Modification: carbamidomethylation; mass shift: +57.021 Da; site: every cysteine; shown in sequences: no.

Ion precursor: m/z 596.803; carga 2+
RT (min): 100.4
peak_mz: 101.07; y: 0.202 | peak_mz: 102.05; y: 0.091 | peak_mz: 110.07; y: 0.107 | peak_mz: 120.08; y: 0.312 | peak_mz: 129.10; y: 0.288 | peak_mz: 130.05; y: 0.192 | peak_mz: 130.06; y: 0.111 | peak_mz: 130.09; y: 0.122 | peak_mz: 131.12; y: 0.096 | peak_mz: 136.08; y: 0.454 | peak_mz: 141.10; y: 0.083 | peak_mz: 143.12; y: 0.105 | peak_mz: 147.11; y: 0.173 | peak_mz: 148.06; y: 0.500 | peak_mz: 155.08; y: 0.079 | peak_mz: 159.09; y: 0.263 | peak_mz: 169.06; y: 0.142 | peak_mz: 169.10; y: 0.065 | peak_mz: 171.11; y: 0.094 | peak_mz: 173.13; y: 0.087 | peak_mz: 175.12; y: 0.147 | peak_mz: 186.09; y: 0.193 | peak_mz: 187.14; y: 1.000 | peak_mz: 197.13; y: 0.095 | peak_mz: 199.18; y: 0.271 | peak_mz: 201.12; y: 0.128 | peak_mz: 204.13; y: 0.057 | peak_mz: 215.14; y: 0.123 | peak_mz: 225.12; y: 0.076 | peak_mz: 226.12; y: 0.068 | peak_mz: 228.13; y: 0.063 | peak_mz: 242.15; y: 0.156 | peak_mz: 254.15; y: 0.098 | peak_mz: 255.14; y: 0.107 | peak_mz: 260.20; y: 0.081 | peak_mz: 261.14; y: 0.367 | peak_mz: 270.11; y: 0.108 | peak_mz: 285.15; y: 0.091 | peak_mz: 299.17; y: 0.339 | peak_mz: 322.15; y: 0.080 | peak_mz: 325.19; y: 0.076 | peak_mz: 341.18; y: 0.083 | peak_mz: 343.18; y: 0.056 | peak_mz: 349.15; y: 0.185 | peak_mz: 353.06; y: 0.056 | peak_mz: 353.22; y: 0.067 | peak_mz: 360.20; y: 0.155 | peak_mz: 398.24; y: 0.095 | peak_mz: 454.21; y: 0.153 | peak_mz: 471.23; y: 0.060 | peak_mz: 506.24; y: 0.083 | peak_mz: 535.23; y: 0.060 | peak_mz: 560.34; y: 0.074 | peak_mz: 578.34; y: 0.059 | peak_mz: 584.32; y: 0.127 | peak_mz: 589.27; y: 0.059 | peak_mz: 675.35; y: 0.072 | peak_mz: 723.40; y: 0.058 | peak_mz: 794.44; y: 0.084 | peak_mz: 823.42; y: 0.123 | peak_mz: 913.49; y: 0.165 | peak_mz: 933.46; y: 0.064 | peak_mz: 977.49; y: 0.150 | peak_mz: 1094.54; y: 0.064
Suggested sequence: IQGVWYGQLE, 50%; or IQGVWYGQIE, 50%
Mass alone cannot separate the I and L versions.
What each peak is (top candidate): {"101.07": "Imm-Q", "102.05": "Imm-E", "130.05": "y(1)-H2O", "136.08": "Imm-Y", "148.06": "y(1)", "159.09": "Imm-W", "225.12": "b(2)-NH3", "242.15": "b(2)", "261.14": "y(2)", "285.15": "internal QGV", "299.17": "b(3)", "343.18": "internal GVW", "349.15": "internal YGQ", "398.24": "b(4)", "471.23": "internal QGVW", "506.24": "internal GVWY", "535.23": "internal WYGQ", "584.32": "b(5)"}

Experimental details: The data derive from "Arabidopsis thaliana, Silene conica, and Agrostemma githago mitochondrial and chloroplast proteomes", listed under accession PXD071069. Recorded for this sample: organism: Arabidopsis thaliana; strain: Col-0; material: purified chloroplasts from rosette leaves; time: about 9 weeks after sowing; medium: potting mix, short day (10 h light); extract: PreOmics iST lysis, S-trap tryptic digest. Protein digestion was performed with trypsin. Instrument and fragmentation method: Q Exactive HF, HCD.